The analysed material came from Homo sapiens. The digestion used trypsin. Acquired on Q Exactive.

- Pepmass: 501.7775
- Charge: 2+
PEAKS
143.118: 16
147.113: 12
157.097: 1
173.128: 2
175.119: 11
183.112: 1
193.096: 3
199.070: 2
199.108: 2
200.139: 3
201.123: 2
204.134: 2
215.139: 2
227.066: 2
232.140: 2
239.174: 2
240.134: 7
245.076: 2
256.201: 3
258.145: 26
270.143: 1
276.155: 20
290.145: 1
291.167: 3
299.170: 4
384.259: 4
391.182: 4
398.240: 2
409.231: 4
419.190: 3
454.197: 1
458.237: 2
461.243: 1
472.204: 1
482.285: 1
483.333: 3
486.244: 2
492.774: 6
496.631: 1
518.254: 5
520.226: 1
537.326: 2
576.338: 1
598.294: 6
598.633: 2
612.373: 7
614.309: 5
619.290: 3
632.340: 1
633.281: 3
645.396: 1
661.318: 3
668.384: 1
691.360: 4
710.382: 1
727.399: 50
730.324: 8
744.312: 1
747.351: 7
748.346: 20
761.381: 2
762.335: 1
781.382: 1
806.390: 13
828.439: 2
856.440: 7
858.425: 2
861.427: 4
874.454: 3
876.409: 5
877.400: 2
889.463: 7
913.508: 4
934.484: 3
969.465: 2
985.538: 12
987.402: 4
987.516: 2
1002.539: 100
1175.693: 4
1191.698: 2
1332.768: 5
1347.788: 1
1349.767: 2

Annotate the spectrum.
y_1 147.113; b_2-17 239.174; b_2 256.201; y_2-18 258.145; y_2 276.155; b_3 384.259; y_3 391.182; int QVED 472.204; b_4 483.333; precursor-18(2+) 492.774; y_4 520.226; b_5 612.373; y_5 619.290; b_6 727.399; y_6-17 730.324; y_6 747.351; b_7 856.440; y_7 889.463; precursor 1002.539

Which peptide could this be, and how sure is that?
LK(me)QVEDEK
Certainty: 0.90

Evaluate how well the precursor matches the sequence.
The m/z calculates to 501.7769, so the error is +1.1 ppm.

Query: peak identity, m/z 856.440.
m/z: 856.440 | Ion: b_7 | Description: the first 7 residues (LKQVEDE), charge 1+